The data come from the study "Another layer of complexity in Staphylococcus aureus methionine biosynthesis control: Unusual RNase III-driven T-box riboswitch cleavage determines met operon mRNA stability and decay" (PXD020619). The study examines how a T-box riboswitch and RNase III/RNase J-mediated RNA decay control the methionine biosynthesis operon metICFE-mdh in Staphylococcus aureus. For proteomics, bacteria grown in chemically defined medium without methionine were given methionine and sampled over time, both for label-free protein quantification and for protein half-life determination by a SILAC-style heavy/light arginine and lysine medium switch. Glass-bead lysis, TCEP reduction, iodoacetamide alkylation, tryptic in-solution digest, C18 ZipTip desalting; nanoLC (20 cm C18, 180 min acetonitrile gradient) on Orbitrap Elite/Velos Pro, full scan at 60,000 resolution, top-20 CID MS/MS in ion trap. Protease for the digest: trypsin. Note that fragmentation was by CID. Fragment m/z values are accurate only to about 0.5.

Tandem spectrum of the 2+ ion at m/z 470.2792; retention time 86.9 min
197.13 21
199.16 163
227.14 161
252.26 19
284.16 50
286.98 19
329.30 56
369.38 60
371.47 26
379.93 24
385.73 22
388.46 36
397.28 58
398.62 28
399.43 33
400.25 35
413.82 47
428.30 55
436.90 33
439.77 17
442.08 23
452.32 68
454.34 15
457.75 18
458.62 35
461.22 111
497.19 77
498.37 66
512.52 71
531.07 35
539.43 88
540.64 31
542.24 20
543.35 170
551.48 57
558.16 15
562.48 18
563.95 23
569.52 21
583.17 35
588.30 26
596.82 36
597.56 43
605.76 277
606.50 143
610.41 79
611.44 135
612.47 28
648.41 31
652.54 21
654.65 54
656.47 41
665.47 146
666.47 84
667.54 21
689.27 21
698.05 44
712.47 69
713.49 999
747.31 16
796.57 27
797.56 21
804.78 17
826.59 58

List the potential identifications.
ILGLDVGSR(+10)
Confidence: firm, 99%
Competing matches: n/a

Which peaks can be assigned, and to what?
329.30 [y(3)] | 428.30 [y(4)] | 543.35 [y(5)] | 656.47 [y(6)] | 713.49 [y(7)] | 826.59 [y(8)] | 227.14 [b(2)] | 284.16 [b(3)] | 397.28 [b(4)] | 512.52 [b(5)] | 611.44 [b(6)] | 199.16 [a(2)] | 461.22 [parent-H2O++] | 612.47 [b(6) 13C]

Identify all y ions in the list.
y3, y4, y5, y6, y7 and y8.